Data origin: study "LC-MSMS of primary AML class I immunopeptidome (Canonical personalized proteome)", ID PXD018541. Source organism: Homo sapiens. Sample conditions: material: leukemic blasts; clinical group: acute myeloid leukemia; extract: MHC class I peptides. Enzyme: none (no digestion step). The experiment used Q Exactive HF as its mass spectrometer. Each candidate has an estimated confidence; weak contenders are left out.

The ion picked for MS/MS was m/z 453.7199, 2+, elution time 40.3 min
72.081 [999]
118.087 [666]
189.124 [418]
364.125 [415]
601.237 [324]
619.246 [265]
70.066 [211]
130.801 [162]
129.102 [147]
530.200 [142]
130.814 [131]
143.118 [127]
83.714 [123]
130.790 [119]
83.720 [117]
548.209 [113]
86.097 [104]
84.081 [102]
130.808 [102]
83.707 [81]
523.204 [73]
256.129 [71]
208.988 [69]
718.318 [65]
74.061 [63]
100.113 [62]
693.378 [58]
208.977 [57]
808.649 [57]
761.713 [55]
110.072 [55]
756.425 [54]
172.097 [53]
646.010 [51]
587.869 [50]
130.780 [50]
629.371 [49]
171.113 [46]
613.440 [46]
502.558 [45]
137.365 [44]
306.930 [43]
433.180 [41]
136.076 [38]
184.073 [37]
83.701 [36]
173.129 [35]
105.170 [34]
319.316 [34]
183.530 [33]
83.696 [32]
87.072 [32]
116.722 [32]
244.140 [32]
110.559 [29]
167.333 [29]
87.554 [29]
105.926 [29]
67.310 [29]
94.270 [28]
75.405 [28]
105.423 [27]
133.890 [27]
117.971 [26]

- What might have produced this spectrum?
  - [Gln->pyro-Glu]-QHDPSAVAV, probability 99%

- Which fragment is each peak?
  70.066 = Imm-P; 72.081 = Imm-V; 110.072 = Imm-H; 118.087 = y1; 171.113 = y2-H2O; 189.124 = y2; 256.129 = internal-PSA; 364.125 = b3; 530.200 = b5-H2O; 548.209 = b5; 601.237 = b6-H2O; 619.246 = b6; 718.318 = b7

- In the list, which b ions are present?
  b3, b5, b6 and b7.